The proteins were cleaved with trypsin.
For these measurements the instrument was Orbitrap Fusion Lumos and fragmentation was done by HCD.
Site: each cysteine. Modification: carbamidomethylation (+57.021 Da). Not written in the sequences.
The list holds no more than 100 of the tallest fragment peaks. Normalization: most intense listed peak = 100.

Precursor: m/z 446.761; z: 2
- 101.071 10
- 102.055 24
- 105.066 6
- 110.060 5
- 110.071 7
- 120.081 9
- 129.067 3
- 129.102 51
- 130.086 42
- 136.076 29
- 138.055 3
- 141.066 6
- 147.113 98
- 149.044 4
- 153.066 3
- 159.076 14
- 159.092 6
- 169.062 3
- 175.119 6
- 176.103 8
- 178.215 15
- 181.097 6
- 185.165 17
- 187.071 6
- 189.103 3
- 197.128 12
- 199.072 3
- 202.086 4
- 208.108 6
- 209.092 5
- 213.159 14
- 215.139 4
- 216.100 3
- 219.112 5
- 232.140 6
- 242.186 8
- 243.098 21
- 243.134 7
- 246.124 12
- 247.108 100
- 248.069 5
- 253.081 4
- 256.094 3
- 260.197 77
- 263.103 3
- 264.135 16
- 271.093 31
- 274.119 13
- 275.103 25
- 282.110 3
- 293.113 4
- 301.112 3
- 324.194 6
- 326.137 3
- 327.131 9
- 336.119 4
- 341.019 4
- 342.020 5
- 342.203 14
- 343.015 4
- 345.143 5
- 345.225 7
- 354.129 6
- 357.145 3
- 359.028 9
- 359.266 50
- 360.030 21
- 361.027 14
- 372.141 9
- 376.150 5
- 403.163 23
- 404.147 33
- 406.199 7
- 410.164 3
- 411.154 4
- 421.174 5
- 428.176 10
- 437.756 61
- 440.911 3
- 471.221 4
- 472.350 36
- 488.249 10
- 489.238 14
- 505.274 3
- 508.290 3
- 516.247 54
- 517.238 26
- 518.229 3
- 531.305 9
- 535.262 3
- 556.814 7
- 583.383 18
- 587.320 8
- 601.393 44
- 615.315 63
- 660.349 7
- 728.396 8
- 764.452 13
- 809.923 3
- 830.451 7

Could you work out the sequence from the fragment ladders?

The precursor at m/z 446.761, charge 2+, has a neutral mass of 891.507 Da.

y ions read from the C-terminal end; the starting point is water plus a proton (19.018):
y1 147.113: +128.095 = K
y2 260.197: +113.084 = L/I
y3 359.266: +99.069 = V
y4 472.350: +113.084 = L/I
y5 601.393: +129.043 = E
y6 764.452: +163.059 = Y
Whole peptide (MH+) minus the last y ion: 128.06 = Q

So the match is QYEIVIK, and its mass works out to 891.507 Da. The mass differences alone cannot distinguish L from I.

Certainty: 0.99
Peak identities:
101.071	a1
102.055	E immonium
129.102	y1-H2O
130.086	y1-NH3
136.076	Y immonium
147.113	y1
185.165	IV-CO internal
213.159	IV internal
215.139	EI-CO internal
242.186	y2-H2O
243.134	EI internal
260.197	y2
264.135	a2
274.119	b2-H2O
275.103	b2-NH3
293.113	YE internal
324.194	EIV-H2O internal
342.203	EIV internal
359.266	y3
403.163	b3-H2O
404.147	b3-NH3
406.199	YEI internal
421.174	b3
437.756	precursor-H2O++
472.350	y4
516.247	b4-H2O
583.383	y5-H2O
601.393	y5
615.315	b5-H2O
728.396	b6-H2O
764.452	y6